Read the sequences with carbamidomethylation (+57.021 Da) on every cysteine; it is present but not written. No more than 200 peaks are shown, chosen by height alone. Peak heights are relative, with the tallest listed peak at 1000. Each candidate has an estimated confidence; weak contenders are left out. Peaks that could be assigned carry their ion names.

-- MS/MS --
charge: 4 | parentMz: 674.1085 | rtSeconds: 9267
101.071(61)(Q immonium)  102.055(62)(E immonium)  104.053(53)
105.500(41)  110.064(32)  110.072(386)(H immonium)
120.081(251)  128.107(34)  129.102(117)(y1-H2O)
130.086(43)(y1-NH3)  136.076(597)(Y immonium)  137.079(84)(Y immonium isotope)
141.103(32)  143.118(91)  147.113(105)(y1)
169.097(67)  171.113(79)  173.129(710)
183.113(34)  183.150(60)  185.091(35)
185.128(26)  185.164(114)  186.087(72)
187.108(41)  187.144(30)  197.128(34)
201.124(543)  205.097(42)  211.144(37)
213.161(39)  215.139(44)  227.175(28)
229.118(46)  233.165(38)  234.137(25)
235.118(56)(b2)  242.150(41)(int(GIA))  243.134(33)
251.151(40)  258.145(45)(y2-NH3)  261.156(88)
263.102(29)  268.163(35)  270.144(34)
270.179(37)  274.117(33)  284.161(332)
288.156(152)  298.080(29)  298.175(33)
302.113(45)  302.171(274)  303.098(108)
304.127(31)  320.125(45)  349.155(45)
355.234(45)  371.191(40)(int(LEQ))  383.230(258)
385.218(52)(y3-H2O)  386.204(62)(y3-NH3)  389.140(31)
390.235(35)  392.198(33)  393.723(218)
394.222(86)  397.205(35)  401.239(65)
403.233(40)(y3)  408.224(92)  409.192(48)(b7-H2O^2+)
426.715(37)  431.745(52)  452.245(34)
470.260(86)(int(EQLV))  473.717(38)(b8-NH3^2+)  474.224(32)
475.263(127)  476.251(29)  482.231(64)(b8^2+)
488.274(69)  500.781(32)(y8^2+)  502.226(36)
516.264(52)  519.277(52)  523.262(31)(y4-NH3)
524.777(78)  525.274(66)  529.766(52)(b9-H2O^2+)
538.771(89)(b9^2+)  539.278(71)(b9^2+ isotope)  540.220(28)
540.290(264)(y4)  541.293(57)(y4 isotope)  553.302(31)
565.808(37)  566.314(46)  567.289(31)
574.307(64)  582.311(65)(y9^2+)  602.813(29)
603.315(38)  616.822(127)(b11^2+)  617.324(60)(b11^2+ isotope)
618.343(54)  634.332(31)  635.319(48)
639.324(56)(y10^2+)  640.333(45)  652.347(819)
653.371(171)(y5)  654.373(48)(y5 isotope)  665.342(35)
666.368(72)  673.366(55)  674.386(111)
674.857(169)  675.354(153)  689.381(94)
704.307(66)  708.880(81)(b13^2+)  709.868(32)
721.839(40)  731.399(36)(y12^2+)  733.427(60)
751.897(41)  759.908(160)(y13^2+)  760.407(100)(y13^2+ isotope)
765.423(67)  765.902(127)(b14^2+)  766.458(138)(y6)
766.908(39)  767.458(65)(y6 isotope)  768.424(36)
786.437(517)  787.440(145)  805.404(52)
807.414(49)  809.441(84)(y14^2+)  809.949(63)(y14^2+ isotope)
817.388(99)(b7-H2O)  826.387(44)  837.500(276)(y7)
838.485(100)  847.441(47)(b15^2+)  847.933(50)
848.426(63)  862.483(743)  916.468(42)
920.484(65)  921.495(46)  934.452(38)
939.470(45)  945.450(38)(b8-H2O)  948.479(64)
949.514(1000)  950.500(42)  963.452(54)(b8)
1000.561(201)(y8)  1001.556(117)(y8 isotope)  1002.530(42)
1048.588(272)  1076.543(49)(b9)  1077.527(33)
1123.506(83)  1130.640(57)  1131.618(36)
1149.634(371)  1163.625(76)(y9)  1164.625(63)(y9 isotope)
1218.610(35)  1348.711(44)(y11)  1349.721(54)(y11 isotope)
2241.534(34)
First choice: HPDKDLEQLVGIANYYALLHQQK
Certainty: 99%
Mods: none | Formula: C122H189N33O36 | Error: +2.8 ppm | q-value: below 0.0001 | Protein: Sodium/calcium exchanger 2 (SLC8A2, Q9UPR5) | Neutral mass: 2692.405 Da
Another precursor seems to contribute: LVSQDNFGFDLPAVEAATK, 3+, precursor 674.68. Ions: b2 213.161, y4 390.235, y5 519.277, y6 618.343, y7 689.381, y8 786.437, b10 1123.506

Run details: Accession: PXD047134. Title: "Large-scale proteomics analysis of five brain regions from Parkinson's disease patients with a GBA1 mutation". Sample from Homo sapiens. Non-targeted proteomics of post-mortem brain tissue from Parkinson's disease patients with a GBA1 mutation, idiopathic Parkinson's disease patients and matched controls. The study asks how protein levels and pathways differ between these groups across five brain regions. Sample details: material: brain tissue; clinical group: idiopathic Parkinson's disease. Proteins were proteolysed with trypsin. Spectra were recorded on Q Exactive HF using HCD fragmentation.